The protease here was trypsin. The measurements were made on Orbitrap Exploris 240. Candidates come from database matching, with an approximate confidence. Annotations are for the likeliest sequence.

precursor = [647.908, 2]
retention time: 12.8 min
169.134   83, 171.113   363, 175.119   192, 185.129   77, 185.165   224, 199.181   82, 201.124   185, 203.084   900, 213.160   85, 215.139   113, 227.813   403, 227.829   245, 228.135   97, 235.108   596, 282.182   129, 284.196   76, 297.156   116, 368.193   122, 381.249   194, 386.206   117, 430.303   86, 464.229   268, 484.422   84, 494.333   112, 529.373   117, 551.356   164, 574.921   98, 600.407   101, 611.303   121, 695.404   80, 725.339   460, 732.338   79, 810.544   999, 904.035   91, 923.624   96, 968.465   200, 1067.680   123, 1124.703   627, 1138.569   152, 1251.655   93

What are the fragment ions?
ion	m/z
y4	430.303
y5 +V	529.373
y6 +A	600.407
y8 +PL	810.544
y9 +L	923.624
y11 +GS	1067.680
y12 +G	1124.703
b2 +AV	171.113
b3 +G	228.135
b8	695.404
int. PLA	282.182
int. LAV	284.196
int. PLAV	381.249
int. PLAVL	494.333
int. PLAVLG	551.356

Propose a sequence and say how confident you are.
AVGGSLPLAVLGIK - secure, 99%

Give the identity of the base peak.
The peak at m/z 810.544 is the ion y8, which here means the last 8 residues (PLAVLGIK), charge 1+.